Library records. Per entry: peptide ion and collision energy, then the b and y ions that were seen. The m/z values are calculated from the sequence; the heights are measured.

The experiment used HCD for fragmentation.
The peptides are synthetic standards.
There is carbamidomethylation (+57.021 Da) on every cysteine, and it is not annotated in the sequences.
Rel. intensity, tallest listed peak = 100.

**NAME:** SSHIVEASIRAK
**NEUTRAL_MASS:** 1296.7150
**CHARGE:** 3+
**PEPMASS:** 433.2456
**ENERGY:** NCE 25
m/z          intensidade  atribuição
147.113      12           y1
175.071      25           b2
218.150      5            y2
244.171      8            y4²⁺
262.645      5            b5²⁺
287.687      43           y5²⁺
312.130      55           b3
323.206      80           y6²⁺
327.166      18           b6²⁺
362.685      8            b7²⁺
374.251      28           y3
387.727      18           y7²⁺
406.201      3            b8²⁺
425.214      50           b4
437.261      63           y8²⁺
487.335      50           y4
493.803      80           y9²⁺
524.283      43           b5
540.793      12           b10²⁺
562.333      100          y10²⁺
574.367      95           y5
576.312      18           b11²⁺
605.849      20           y11²⁺
645.404      63           y6
653.325      58           b6
724.362      18           b7
774.447      30           y7
811.394      5            b8
873.515      18           y8
//

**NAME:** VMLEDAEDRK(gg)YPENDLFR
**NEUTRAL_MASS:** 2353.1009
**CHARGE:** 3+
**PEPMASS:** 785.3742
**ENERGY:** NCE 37
m/z          intensidade  atribuição
175.119      53           y1
231.116      64           b2
322.187      12           y2
344.200      6            b3
435.271      93           y3
445.722      6            y7²⁺
550.298      12           y4
664.341      32           y5
726.373      62           y10²⁺
783.887      30           y11²⁺
793.384      13           y6
848.408      14           y12²⁺
883.926      90           y13²⁺
890.437      100          y7
941.440      56           y14²⁺
1005.961     57           y15²⁺
1053.500     40           y8
1062.503     73           y16²⁺
1128.024     22           y17²⁺
1295.638     17           y9
//

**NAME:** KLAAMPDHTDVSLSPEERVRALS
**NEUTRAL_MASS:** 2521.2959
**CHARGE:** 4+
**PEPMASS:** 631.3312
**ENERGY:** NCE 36
m/z          intensidade  atribuição
106.050      29           y1
110.071      100          immonium H
219.134      13           y2
242.186      23           b2
313.223      6            b3
351.224      10           y6²⁺
384.261      3            b4
415.746      39           y7²⁺
432.723      10           b8²⁺
483.247      3            b9²⁺
515.301      10           b5
528.793      10           y9²⁺
540.761      6            b10²⁺
572.309      13           y10²⁺
599.315      32           y16³⁺
628.852      13           y11²⁺
637.657      6            y17³⁺
670.008      58           y18³⁺
672.367      35           y12²⁺
713.688      23           y19³⁺
721.902      55           y13²⁺
727.381      19           b7
737.367      10           y20³⁺
761.046      29           y21³⁺
779.415      48           y14²⁺
798.741      13           y22³⁺
829.939      58           y15²⁺
864.440      3            b8
898.469      23           y16²⁺
955.982      13           y17²⁺
1004.508     48           y18²⁺
//

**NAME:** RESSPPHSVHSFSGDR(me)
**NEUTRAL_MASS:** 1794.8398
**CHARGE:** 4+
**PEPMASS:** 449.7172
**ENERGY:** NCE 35
m/z          intensidade  atribuição
189.135      42           y1
279.138      12           b5²⁺
286.151      6            b2
327.664      2            b6²⁺
361.183      16           y3
372.184      8            b10³⁺
373.183      10           b3
396.193      21           b7²⁺
410.191      10           y7²⁺
439.709      37           b8²⁺
448.215      61           y4
460.215      100          b4
489.244      8            b9²⁺
503.241      2            y9²⁺
557.268      1            b5
557.773      2            b10²⁺
571.771      7            y10²⁺
595.283      24           y5
620.297      4            y11²⁺
682.315      29           y6
819.374      12           y7
820.377      1            y15²⁺
878.411      2            b8
918.443      8            y8
977.480      10           b9
1005.475     12           y9
//

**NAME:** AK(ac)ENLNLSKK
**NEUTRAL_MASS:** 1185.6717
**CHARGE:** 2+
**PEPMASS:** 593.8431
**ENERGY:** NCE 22
m/z          intensidade  atribuição
147.113      15           y1
242.150      66           b2
275.208      9            y2
362.240      17           y3
371.193      22           b3
473.272      4            y8²⁺
475.324      3            y4
558.325      40           y9²⁺
589.367      17           y5
598.320      11           b5
702.451      7            y6
712.362      3            b6
816.494      36           y7
825.446      11           b7
912.479      4            b8
945.536      100          y8
1040.573     4            b9
//

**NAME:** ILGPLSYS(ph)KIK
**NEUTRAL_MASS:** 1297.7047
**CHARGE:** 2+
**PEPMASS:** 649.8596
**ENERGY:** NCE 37
m/z          intensidade  atribuição
147.113      100          y1
227.175      96           b2
260.197      44           y2
284.197      37           b3
388.292      39           y3
508.265      30           y8²⁺
536.776      34           y9²⁺
555.290      20           y4
805.386      47           y6
1015.522     17           y8
1072.544     48           y9
//

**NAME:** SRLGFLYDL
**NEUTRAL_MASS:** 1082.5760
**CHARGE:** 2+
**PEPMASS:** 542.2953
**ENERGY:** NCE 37
m/z          intensidade  atribuição
132.102      52           y1
244.140      12           b2
247.129      49           y2
357.224      3            b3
410.192      1            y3
414.246      9            b4
561.314      73           b5
674.398      100          b6
837.462      21           b7
952.489      52           b8
//

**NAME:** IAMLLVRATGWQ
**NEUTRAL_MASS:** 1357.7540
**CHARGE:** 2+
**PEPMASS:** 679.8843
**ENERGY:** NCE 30
m/z          intensidade  atribuição
147.076      70           y1
185.128      71           b2
316.169      72           b3
333.156      13           y2
390.177      5            y3
429.253      29           b4
491.225      3            y4
542.337      7            b5
562.262      3            y5
641.405      2            b6
718.363      43           y6
797.507      14           b7
817.432      87           y7
868.544      11           b8
930.516      100          y8
969.591      29           b9
1026.613     32           b10
1043.600     54           y9
1174.640     42           y10
1212.692     34           b11
1245.677     19           y11
//

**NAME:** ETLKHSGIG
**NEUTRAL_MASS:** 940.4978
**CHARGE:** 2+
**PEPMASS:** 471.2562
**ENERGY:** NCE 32
m/z          intensidade  atribuição
189.123      72           y2
231.098      38           b2
246.145      11           y3
348.687      9            b6²⁺
356.211      26           y7²⁺
377.198      32           b7²⁺
406.735      57           y8²⁺
433.740      25           b8²⁺
470.236      91           y5
598.331      98           y6
609.336      9            b5
696.367      15           b6
711.415      75           y7
753.389      100          b7
812.462      21           y8
//

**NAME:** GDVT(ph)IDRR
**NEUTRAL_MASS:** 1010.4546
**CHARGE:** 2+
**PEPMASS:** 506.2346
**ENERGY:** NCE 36
m/z          intensidade  atribuição
173.056      14           b2
175.119      86           y1
272.124      7            b3
280.169      40           y4²⁺
331.220      100          y2
446.247      14           y3
559.331      11           y4
//

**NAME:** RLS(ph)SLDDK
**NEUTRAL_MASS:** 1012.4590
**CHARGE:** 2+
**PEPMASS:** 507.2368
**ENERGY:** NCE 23
m/z          intensidade  atribuição
147.113      16           y1
262.140      100          y2
270.192      11           b2
377.167      6            y3
437.191      2            b3
490.251      1            y4
577.283      11           y5
637.307      5            b5
744.281      5            y6
752.334      70           b6
867.361      15           b7
//